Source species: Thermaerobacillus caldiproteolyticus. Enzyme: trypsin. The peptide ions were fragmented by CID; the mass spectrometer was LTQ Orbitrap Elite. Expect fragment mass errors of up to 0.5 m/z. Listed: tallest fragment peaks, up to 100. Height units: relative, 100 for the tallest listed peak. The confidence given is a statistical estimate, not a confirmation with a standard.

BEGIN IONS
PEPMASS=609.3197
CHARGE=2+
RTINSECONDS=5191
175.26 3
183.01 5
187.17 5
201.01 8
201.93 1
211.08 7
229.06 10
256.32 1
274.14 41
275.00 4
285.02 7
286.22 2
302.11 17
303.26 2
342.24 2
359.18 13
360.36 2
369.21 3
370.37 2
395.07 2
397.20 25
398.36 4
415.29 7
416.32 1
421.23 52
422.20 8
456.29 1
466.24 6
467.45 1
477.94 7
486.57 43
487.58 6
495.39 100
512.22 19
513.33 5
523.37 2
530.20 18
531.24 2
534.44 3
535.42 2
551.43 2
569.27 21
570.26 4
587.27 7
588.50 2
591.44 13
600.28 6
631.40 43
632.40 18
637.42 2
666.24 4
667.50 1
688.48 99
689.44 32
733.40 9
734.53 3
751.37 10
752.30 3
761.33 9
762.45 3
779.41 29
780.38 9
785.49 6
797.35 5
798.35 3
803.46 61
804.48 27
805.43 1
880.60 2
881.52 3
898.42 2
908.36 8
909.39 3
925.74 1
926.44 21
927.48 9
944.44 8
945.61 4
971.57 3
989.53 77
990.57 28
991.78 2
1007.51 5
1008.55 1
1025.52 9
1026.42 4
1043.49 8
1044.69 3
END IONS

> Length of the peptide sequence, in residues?
10 residues long.

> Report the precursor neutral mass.
With 1.00728 as the proton mass, (m/z − 1.00728) × 2 = 1216.625 Da.

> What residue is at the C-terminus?
R (arginine).

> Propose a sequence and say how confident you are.
1. EVWDGPLFVR | confident

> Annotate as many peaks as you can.
y1 175.26, b2-H2O 211.08, b2 229.06, y2 274.14, b3-H2O 397.20, b3-H2O M+1 398.36, b3 415.29, b3 M+1 416.32, y3 421.23, y3 M+1 422.20, y8^2 495.39, b4-H2O 512.22, b4-H2O M+1 513.33, b4 530.20, b4 M+1 531.24, y4 534.44, b5-H2O 569.27, b5-H2O M+1 570.26, b5 587.27, p-H2O^2 600.28, y5 631.40, y5 M+1 632.40, b6-H2O 666.24, y6 688.48, y6 M+1 689.44, b7-H2O 779.41, b7-H2O M+1 780.38, y7-H2O 785.49, b7 797.35, b7 M+1 798.35, y7 803.46, y7 M+1 804.48, b8-H2O 926.44, b8-H2O M+1 927.48, b8 944.44, b8 M+1 945.61, y8-H2O 971.57, y8 989.53, y8 M+1 990.57, b9-H2O 1025.52, b9-H2O M+1 1026.42, b9 1043.49

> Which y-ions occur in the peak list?
y1, y2, y3, y4, y5, y6, y7 and y8.